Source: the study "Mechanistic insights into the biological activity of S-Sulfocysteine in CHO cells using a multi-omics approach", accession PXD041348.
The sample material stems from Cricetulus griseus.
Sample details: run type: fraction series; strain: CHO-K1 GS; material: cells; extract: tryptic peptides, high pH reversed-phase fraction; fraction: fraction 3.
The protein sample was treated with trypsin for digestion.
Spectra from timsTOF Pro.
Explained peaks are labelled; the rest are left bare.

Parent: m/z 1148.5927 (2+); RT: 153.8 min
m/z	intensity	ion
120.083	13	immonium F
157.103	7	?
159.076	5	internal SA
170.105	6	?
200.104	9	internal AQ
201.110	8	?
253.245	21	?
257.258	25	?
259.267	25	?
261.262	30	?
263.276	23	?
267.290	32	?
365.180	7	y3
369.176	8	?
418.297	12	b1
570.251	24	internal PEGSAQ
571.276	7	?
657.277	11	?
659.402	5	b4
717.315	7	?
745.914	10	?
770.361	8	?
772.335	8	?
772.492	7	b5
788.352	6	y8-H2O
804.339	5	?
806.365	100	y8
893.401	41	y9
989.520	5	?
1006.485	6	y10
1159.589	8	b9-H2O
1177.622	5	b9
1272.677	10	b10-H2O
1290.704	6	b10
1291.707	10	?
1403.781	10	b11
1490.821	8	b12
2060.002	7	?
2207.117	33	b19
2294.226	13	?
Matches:
- (+304.21)-LPSGLGC(+57.02)STILSPEGSAQFA: 90%
Molecular formula: C94[13C]7H163N23[15N]2O33S
Monoisotopic mass: 2295.1741 Da
Mass error: -1.4 ppm
Intensity explained: 53%
Termini: one end was not made by the enzyme
Order taken from the database: P2-G4, G6-T9, P13-A17, Q18-F19